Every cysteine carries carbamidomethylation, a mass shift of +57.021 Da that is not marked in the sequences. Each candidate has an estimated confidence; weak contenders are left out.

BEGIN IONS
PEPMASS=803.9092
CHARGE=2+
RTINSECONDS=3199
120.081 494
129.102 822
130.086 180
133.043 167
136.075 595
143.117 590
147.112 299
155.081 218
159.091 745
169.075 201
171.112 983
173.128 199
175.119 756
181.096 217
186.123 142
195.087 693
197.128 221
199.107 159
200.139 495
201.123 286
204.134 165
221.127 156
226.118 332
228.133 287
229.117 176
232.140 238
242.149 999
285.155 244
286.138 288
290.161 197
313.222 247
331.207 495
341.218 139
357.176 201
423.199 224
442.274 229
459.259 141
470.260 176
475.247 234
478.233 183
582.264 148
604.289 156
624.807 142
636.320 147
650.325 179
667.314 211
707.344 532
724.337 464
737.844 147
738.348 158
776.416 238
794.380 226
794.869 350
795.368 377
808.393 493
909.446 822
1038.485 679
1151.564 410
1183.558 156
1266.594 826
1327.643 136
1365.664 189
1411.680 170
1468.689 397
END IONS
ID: VAAVDLETTGGFDVGR, firm, 99%
PTMs: none; Formula: C69H111N19O25; Share of listed intensity explained: 46%; Observed mass: 1605.804 Da; Residues whose order the peaks leave open: V1-A2, G11-D13
Fragment ions:
120.081: imm. F
143.117: a2
171.112: b2
175.119: y1
201.123: int. DL-CO
229.117: int. DL
232.140: y2
242.149: b3
286.138: int. AVD
313.222: a4
331.207: y3
341.218: b4
357.176: int. AAVD
650.325: y6
707.344: y7
808.393: y8
909.446: y9
1038.485: y10
1151.564: y11
1266.594: y12
1365.664: y13

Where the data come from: The sample was obtained from Moorella thermoacetica ATCC 39073. The study asks how sporulation temperature affects the structure and protein composition of Moorella thermoacetica spores. Spores were produced at the optimal (55 °C) or low-limit (45 °C) temperature, and total spore protein extracts were compared by label-free shotgun proteomics on three biological replicates per temperature. The sample: strain: ATCC 39073; material: spores; treatment: sporulation at 55 °C; medium: meat liver agar; extract: total spore protein extract. Enzyme: trypsin. The measurements used Exactive Plus as the mass spectrometer and HCD for fragmentation.